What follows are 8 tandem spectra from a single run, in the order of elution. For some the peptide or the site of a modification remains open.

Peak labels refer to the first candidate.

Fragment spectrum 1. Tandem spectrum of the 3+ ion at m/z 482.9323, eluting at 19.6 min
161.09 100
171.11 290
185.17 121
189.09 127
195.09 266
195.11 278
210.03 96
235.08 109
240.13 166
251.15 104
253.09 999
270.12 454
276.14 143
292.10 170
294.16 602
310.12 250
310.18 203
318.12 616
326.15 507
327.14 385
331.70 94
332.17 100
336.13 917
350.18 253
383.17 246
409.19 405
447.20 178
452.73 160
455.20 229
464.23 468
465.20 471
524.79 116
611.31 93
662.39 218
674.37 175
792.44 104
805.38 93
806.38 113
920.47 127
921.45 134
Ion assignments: [(171.11, "b2"), (662.39, "y6"), (310.18, "y2"), (920.47, "y8"), (524.79, "y9^2"), (331.70, "y6^2")]
Top hit: VAVEKEEPGVVYK, 0.90
PTMs: none
Error: -1.1 ppm
Explained intensity: 10%

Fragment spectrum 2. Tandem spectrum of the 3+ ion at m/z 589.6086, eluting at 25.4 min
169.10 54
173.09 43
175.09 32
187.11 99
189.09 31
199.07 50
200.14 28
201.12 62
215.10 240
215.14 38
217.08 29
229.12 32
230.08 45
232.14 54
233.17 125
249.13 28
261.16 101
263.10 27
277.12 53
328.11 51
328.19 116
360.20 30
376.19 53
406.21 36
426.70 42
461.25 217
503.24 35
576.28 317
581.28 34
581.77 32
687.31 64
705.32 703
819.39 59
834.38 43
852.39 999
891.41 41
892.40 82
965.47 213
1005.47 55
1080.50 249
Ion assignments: [(261.16, "y2"), (819.39, "y7"), (376.19, "y3"), (328.11, "b3-H2O"), (199.07, "b2-H2O"), (581.28, "y10^2"), (189.09, "a2"), (217.08, "b2")]
Top hit: ESELFDNIEDAKDNK, 0.90
PTMs: none
Error: +1.9 ppm
Explained intensity: 9%

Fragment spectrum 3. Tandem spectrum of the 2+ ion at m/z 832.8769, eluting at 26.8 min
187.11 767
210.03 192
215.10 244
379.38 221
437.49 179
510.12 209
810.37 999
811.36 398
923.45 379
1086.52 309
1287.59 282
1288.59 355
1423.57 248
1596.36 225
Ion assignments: [(810.37, "y7"), (187.11, "a2"), (923.45, "y8"), (1288.59, "y11+i"), (1086.52, "y9"), (1287.59, "y11"), (215.10, "b2")]
Top hit: DVYSNYLGEENAYK, 0.90
PTMs: none
Error: +1.6 ppm
Explained intensity: 67%

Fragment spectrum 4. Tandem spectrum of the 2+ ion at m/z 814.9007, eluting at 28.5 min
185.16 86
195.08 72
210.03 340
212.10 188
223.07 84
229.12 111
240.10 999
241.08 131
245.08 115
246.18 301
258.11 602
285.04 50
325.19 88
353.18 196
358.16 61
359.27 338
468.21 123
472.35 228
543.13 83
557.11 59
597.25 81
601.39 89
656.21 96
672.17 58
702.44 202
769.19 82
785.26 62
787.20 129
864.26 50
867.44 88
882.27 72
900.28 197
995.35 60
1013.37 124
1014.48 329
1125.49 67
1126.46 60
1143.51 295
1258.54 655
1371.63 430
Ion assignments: [(867.44, "y7")]
Top hit: EIYENITSLNYNR, 0.60

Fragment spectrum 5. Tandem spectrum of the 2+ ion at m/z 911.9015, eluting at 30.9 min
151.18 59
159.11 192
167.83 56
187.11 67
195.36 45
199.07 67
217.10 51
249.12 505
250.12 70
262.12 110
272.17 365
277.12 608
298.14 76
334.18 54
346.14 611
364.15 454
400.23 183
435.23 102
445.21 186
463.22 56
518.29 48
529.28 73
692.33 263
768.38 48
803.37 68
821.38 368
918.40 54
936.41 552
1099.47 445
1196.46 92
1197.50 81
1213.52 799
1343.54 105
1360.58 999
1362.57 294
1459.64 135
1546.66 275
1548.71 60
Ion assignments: [(1360.58, "y10"), (1213.52, "y9"), (346.14, "b3-H2O"), (277.12, "b2"), (936.41, "y7"), (249.12, "a2"), (364.15, "b3"), (1099.47, "y8"), (821.38, "y6"), (272.17, "y2"), (1546.66, "y12"), (692.33, "y5"), (159.11, "int SV-CO"), (445.21, "b4-H2O"), (400.23, "y3"), (1459.64, "y11"), (262.12, "int FN"), (1343.54, "y10-NH3"), (435.23, "a4"), (529.28, "y4"), (803.37, "y6-H2O"), (187.11, "int SV"), (463.22, "b4"), (334.18, "int SVF"), (918.40, "y7-H2O")]
Top hit: FESVFNYDEYEQPR, 0.99
PTMs: none
Error: +2.1 ppm
Explained intensity: 88%

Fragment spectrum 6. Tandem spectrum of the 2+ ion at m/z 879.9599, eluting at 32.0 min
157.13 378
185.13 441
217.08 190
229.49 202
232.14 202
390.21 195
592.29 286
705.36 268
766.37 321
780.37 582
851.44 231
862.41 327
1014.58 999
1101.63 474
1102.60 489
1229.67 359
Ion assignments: [(1014.58, "y9"), (1101.63, "y10"), (185.13, "b2"), (157.13, "a2"), (1229.67, "y11"), (592.29, "y5"), (705.36, "y6"), (390.21, "y3"), (217.08, "int ES")]
Top hit: ALESEQSPIVIMATNR, 0.90
PTMs: none
Error: +4.0 ppm
Explained intensity: 60%

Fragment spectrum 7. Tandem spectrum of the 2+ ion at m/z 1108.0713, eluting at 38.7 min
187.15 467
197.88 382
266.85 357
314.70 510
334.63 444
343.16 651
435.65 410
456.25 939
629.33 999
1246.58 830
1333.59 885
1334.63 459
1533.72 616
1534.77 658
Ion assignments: [(629.33, "y5"), (456.25, "b4"), (1333.59, "y11"), (1246.58, "y10"), (343.16, "int LND"), (1533.72, "y13")]
Top hit: ILNDILSISSEC(+57.02)IQPDELR, 0.90
PTMs: carbamidomethylation on C12
Error: +3.5 ppm
Explained intensity: 57%

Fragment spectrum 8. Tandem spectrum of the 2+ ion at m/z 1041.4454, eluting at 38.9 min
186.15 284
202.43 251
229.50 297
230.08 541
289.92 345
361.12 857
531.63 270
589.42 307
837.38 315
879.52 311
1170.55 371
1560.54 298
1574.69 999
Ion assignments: [(1574.69, "y13"), (361.12, "b3"), (230.08, "b2"), (1170.55, "y10"), (837.38, "y7")]
Top hit: NDMFPC(+57.02)FGYLYPEGTDR, 0.90
PTMs: carbamidomethylation on C6
Error: +5.0 ppm
Explained intensity: 57%

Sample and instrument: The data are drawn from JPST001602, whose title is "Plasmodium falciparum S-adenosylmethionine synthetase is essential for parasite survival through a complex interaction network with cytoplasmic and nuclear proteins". Experimental condition: organism: Plasmodium falciparum; strain: NF54; extract: streptavidin pull-down of biotinylated proteins; method: nanoLC-MS/MS Orbitrap Exploris 480 DDA positive mode. Digestion: trypsin. Fragment ions were generated by HCD.